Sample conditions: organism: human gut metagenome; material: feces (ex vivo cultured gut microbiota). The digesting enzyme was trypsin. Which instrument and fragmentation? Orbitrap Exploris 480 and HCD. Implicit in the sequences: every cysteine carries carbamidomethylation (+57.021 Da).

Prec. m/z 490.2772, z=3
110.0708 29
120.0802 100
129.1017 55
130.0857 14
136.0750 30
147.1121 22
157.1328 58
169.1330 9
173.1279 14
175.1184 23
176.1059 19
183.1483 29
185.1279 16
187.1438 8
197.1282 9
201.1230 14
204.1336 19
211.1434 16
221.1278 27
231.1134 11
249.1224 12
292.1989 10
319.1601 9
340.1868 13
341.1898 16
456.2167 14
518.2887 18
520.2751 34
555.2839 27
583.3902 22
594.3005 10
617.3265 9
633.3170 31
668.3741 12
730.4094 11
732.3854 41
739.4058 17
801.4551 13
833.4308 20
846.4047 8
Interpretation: KVEYPIAIVDGHK (secure, 99%)
PTMs: none
Precursor mass error: +0.8 ppm
Matched intensity: 38%
Bonds covered: 8 of 12
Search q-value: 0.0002
Order taken from the database: K1-Y4, G11-H12
Annotated peaks:
110.0708 29 H immonium
120.0802 100 ?
129.1017 55 y1-18
130.0857 14 y1-17
136.0750 30 Y immonium
147.1121 22 y1
157.1328 58 ?
169.1330 9 ?
173.1279 14 ?
175.1184 23 ?
176.1059 19 ?
183.1483 29 ?
185.1279 16 ?
187.1438 8 ?
197.1282 9 ?
201.1230 14 ?
204.1336 19 ?
211.1434 16 b2-17
221.1278 27 ?
231.1134 11 ?
249.1224 12 ?
292.1989 10 ?
319.1601 9 ?
340.1868 13 b3-17
341.1898 16 y3
456.2167 14 y4
518.2887 18 ?
520.2751 34 b4
555.2839 27 y5
583.3902 22 ?
594.3005 10 ?
617.3265 9 b5
633.3170 31 ?
668.3741 12 y6
730.4094 11 b6
732.3854 41 ?
739.4058 17 y7
801.4551 13 b7
833.4308 20 ?
846.4047 8 ?